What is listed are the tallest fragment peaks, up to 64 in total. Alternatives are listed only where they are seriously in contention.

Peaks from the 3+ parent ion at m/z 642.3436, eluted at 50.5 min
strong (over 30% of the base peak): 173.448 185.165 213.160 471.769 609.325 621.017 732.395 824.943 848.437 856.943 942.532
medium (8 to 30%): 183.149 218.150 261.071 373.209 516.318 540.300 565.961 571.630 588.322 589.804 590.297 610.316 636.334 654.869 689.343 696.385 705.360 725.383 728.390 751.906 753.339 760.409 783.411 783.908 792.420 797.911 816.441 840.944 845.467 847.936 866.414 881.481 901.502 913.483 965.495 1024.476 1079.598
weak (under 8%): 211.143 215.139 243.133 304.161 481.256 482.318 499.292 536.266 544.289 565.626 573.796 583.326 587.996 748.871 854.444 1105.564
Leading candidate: VLEQM[+15.9949]TKHPLTDQGIAK
Confidence in the match: near certain
PTMs: oxidation on M5
Chemical formula: C83H141N23O27S
Error: +0.1 ppm
Cleavages seen: 11 of 16
Source protein: Probable transaldolase (tal, C0DBD3)
Precursor neutral mass: 1924.009 Da
Peaks accounted for:
y_15^2+	856.94
a_2	185.17
y_9	942.53
y_9^2+	471.77
y_16^3+	609.33
y_15-CH4SO^2+	824.94
y_7	732.40
b_2	213.16
precursor-CH4SO^3+	621.02
y_15-NH3^2+	848.44
y_14-NH3^2+	783.91
b_8-H2O	965.50
y_16^2+	913.48
y_15-H2O^2+	847.94
y_5	516.32
y_14^2+	792.42
y_2	218.15
b_14^2+	797.91
y_10	1079.60
y_13^2+	728.39
y_15^3+	571.63
y_14-H2O^2+	783.41
y_10^2+	540.30
y_16-CH4SO^2+	881.48
b_10-H2O^2+	588.32
b_12^2+	705.36
y_12^2+	654.87
y_5-NH3	499.29
b_15^2+	854.44
LT internal	215.14
LE internal	243.13

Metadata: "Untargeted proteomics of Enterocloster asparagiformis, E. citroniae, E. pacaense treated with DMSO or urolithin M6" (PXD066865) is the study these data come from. The sample: material: cell lysate; treatment: vehicle (DMSO); time: 4 h. The proteins had been digested by trypsin. Spectra were acquired on Orbitrap Fusion.